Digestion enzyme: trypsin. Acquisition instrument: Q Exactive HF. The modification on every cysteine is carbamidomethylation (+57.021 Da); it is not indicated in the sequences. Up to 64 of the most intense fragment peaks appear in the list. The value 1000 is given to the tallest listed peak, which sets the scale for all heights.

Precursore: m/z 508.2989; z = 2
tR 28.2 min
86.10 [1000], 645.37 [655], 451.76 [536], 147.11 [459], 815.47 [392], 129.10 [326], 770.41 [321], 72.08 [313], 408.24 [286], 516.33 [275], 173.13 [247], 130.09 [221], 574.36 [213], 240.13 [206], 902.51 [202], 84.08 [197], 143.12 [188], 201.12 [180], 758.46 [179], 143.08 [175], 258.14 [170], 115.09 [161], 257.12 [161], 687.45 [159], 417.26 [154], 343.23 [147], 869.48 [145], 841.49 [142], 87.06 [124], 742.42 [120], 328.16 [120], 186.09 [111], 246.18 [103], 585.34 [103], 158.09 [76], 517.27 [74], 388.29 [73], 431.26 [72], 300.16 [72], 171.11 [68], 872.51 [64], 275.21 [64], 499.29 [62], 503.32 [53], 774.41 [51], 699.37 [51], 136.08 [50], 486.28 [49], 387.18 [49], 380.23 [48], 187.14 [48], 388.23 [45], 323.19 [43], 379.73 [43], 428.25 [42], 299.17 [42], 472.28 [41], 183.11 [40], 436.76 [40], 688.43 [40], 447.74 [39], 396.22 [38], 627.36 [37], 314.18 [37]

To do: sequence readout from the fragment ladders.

Precursor: m/z 508.2989; charge: 2+; neutral mass: 1014.583 Da.

y series (read from the C-terminus; start 19.018, water plus a proton):
y1 147.11: +128.09 = K
y3 417.26: +270.15 = perhaps N + R (order unknown)
y4 516.33: +99.07 = V
y5 645.37: +129.04 = E
y6 758.46: +113.09 = L/I
y7 815.47: +57.01 = G
y8 902.51: +87.04 = S
Gap between the last y ion and the whole peptide (MH+): 113.08 = L/I

b ladder from the N-terminus, baseline proton = 1.007:
b2 201.12: +200.11 = perhaps L/I + S, or T + V (order unknown)
b3 258.14: +57.02 = G
b(n) 869.48: +611.34 = residues left unassigned
The whole peptide (MH+ - H2O) lies 128.10 above the last b ion, matching K

These steps get as far as LSGLEV(270.15 Da)K, leaving the gaps open. Mass does not tell L from I, so L stands for either.

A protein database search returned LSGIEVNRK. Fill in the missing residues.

NR weighs 270.144, for the gap of 270.15.
Its calculated mass is 1014.582 Da, and the precursor gives 1014.583.

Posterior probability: 0.99
Fragment matches: [(86.10, "immonium L/I"), (645.37, "y5+"), (451.76, "y8++"), (147.11, "y1+"), (815.47, "y7+"), (129.10, "y1-H2O+"), (72.08, "immonium V"), (408.24, "y7++"), (516.33, "y4+"), (173.13, "a2+"), (130.09, "y1-NH3+"), (240.13, "b3-H2O+"), (902.51, "y8+"), (84.08, "immonium K-NH3"), (143.12, "internal GI-CO"), (201.12, "b2+"), (758.46, "y6+"), (258.14, "b3+"), (417.26, "y3+"), (869.48, "b8+"), (841.49, "a8+"), (87.06, "immonium N"), (171.11, "internal GI"), (499.29, "p-H2O++"), (387.18, "internal SGIE"), (323.19, "y5++"), (379.73, "y6++"), (183.11, "b2-H2O+"), (627.36, "y5-H2O+"), (314.18, "y5-H2O++")]